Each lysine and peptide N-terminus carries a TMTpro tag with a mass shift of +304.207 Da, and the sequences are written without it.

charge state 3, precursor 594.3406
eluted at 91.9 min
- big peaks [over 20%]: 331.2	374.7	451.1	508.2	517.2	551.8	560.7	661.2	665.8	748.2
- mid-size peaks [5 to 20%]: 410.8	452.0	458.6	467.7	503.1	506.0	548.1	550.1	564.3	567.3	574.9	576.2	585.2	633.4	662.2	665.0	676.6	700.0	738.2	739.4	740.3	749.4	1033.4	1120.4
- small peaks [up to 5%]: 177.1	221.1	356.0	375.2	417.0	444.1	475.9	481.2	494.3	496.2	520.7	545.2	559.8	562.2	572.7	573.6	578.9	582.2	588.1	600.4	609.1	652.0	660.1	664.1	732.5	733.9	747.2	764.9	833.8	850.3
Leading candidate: HFEDTVSPIK
Certainty: very strong
PTMs: only the fixed ones
Matched intensity: 70%
Backbone bonds with an ion: 6 of 9
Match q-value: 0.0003
Stretches of unproven order: H1-D4
Ions assigned:
- 560.7: b7++
- 508.2: b6-H2O++
- 661.2: y3
- 748.2: y4
- 517.2: b6++
- 551.8: b7-H2O++
- 331.2: y3++
- 451.1: y1
- 665.8: b9++
- 374.7: y4++
- 458.6: b5-H2O++
- 1033.4: b6
- 467.7: b5++
- 662.2: y3 13C
- 749.4: y4 13C
- 1120.4: b7
- 452.0: y1 13C
- 564.3: y2
- 609.1: b8++
- 417.0: b4++

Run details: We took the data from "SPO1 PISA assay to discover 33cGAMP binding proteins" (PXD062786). The material is from Bacillus phage SPO1. The sample: material: phage-infected cell lysate; extract: soluble protein after heat treatment (PISA); multiplexed conditions: buffer control, 3′3′-cGAMP 200 µM, 3′3′-cGG 200 µM; heat gradient 48–58 °C. Cleavage enzyme: trypsin. Fragment spectra were generated by CID and measured on Orbitrap Eclipse. Low-resolution MS/MS; allow 0.5 m/z on fragment masses.